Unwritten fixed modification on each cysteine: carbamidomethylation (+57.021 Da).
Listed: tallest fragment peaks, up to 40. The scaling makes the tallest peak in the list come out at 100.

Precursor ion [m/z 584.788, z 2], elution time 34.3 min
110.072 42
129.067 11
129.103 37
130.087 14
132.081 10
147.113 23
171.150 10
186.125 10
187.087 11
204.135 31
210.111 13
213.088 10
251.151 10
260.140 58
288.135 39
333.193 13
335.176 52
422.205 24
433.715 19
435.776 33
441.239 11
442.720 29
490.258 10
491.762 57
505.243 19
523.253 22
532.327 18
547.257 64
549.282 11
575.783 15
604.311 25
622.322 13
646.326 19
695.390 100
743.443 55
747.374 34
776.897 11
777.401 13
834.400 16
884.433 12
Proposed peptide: (+42.01)-EIHTVPDMGK
Assignment confidence: 0.99
Monoisotopic mass: 1167.5594 Da | Explained intensity: 54% | Backbone bonds with an ion: 7 of 9 | Source protein: Serine/threonine-protein phosphatase 2A activator (PTPA, Q15257) | Species: Homo sapiens | Stretches of unproven order: E1-I2, P6-D7
What each peak is: y1 (147.11), y2 (204.14), y3 (335.18), y5 (547.26), y6 (646.33), y7 (747.37), y8 (884.43), y8++ (442.72), b3 (422.21), b4 (523.25), b5 (622.32), b7 (834.40), y1-H2O (129.10), y1-NH3 (130.09), y2-H2O (186.13), y8-H2O++ (433.72), y9-H2O++ (490.26), b4-H2O (505.24), b5-H2O (604.31), p-H2O++ (575.78), int(PD) (213.09), int(IH) (251.15), H immonium (110.07)

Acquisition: Sample origin: Homo sapiens. Proteins were cut into peptides with trypsin. Peptide fragmentation: HCD.